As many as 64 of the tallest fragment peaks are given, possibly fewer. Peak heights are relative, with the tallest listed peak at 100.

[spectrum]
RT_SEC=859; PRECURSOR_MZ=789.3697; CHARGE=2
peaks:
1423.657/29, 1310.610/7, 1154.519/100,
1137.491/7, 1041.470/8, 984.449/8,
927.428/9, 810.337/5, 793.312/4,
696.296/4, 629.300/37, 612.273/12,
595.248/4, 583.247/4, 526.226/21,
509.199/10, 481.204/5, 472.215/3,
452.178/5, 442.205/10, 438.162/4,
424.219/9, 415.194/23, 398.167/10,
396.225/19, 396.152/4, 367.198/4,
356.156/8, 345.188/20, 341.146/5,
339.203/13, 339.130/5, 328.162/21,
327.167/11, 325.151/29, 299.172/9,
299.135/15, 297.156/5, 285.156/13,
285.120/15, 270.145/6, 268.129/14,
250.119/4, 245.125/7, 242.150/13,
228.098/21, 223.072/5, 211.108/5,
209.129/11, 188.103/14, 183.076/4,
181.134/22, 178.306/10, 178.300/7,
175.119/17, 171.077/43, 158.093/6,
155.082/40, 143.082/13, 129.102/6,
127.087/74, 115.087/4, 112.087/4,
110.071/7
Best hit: GPP[+15.9949]GVP[+15.9949]GGP[+15.9949]GQP[+15.9949]GNP[+15.9949]GR
How sure: 0.75
Lower-ranked matches: anything else, probability 0.25
Observed mass: 1576.725 Da
Assignments:
ion	m/z
immonium R-NH3	112.087
a2	127.087
internal-P[+15.9949]G-CO	143.082
b2	155.082
y1-NH3	158.093
internal-P[+15.9949]G	171.077
y1	175.119
internal-PP[+15.9949]	211.108
internal-NP[+15.9949]	228.098
b3-H2O	250.119
b3	268.129
internal-P[+15.9949]GV	270.145
internal-P[+15.9949]GN	285.120
a4	297.156
internal-P[+15.9949]GQ	299.135
b4	325.151
internal-GVP[+15.9949]G	327.167
y3-NH3	328.162
internal-P[+15.9949]GGP[+15.9949]	341.146
y3	345.188
internal-GP[+15.9949]GQ	356.156
internal-PP[+15.9949]GV	367.198
a5	396.225
internal-P[+15.9949]GNP[+15.9949]	398.167
b5	424.219
y4-NH3	442.205
internal-P[+15.9949]GGP[+15.9949]GQ	526.226
internal-P[+15.9949]GQP[+15.9949]GN	583.247
y6-NH3	612.273
y6	629.300
y9	927.428
y10	984.449
y11	1041.470
y12-NH3	1137.491
y12	1154.519
y14	1310.610
y15	1423.657

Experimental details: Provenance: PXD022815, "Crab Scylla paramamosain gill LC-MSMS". Sample species: Scylla paramamosain. The proteins had been digested by trypsin. Peptides were fragmented with HCD and the spectra were recorded on Orbitrap Fusion Lumos.